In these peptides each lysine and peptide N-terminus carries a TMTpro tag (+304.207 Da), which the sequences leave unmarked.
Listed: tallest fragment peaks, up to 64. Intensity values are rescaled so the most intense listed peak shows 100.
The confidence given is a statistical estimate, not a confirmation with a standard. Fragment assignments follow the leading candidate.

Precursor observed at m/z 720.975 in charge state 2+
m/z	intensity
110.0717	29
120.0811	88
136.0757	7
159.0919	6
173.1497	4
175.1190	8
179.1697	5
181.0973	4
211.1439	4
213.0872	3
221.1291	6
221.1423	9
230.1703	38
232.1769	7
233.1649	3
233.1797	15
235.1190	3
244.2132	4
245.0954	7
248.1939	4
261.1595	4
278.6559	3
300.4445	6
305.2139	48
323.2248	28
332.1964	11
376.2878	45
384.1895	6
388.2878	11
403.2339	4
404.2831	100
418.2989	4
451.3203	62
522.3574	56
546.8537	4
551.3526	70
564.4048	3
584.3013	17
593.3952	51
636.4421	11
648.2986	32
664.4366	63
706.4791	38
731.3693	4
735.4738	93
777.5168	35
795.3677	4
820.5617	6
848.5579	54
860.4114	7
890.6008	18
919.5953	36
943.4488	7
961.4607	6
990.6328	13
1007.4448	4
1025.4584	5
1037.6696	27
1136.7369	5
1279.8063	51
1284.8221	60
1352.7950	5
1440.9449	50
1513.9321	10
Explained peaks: [(120.08, "imm. F"), (233.16, "int FL-CO"), (261.16, "int FL"), (305.21, "intact tag"), (332.20, "int FLA"), (376.29, "a1+"), (404.28, "b1+"), (451.32, "y1+"), (522.36, "y2+"), (551.35, "b2+"), (593.40, "y3+"), (636.44, "a3+"), (664.44, "b3+"), (706.48, "y4+"), (735.47, "b4+"), (777.52, "y5+"), (820.56, "a5+"), (848.56, "b5+"), (890.60, "y6+"), (919.60, "b6+"), (990.63, "b7+"), (1037.67, "y7+"), (1440.94, "prec+")]
Best hit: VFLALAAK (very strong, 99%)
PTMs: only the fixed ones | Calculated monoisotopic mass: 1439.9361 Da | Intensity explained: 69% | Bonds covered: 7 of 7 | Source protein: DNA-dependent protein kinase catalytic subunit (PRKDC, P78527) | Location: 464-471 | Species: Homo sapiens

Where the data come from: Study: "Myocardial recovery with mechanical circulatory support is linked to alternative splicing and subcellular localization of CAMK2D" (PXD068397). Sample species: Homo sapiens. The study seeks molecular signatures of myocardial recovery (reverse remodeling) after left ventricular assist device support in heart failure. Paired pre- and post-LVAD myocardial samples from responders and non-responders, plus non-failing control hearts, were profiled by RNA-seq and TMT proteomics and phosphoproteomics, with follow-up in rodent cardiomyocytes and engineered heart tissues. Proteins were subjected to digestion with trypsin. Acquisition instrument: Q Exactive HF-X. Where isotope peaks gave a fragment's charge, it was converted to its singly charged m/z.